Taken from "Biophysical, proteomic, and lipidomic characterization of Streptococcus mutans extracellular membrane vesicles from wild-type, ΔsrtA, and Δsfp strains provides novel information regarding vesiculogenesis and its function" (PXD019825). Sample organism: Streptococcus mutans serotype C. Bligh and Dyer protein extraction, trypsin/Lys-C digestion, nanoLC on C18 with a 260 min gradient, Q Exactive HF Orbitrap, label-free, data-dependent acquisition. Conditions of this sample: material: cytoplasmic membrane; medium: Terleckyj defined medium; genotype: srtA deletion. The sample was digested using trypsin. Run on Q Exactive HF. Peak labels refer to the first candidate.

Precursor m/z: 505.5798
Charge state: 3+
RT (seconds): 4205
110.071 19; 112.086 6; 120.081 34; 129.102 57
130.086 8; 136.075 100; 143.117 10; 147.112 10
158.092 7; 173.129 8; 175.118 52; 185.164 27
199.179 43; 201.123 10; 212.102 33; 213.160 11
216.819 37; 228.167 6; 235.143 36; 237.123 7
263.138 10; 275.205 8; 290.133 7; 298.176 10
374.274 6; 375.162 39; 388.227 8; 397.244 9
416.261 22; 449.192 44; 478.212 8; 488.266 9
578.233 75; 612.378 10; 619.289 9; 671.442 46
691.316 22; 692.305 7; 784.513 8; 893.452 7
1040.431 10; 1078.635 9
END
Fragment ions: 175.118 [y1 +R], 449.192 [y3 +C[+57.0215]N], 578.233 [y4 +E], 691.316 [y5 +I], 1040.431 [y8 +ADY], 213.160 [b2 +IV], 158.092 [y1-NH3], 185.164 [a2], 112.086 [R-NH3 immonium], 136.075 [Y immonium]
Putative IDs:
1) IVYVADYIEC[+57.0215]NR (prob. 0.99)
Modifications: carbamidomethylation on C10
Theoretical neutral mass: 1513.7235 Da
Share of listed intensity explained: 39%
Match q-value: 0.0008
Protein match: bis(5'-nucleosyl)-tetraphosphatase (symmetrical) (yqeK, A0AAX1K272)
Measured neutral mass: 1513.718 Da
Residues whose order the peaks leave open: I1-V2, Y3-V4, A5-Y7, C10-N11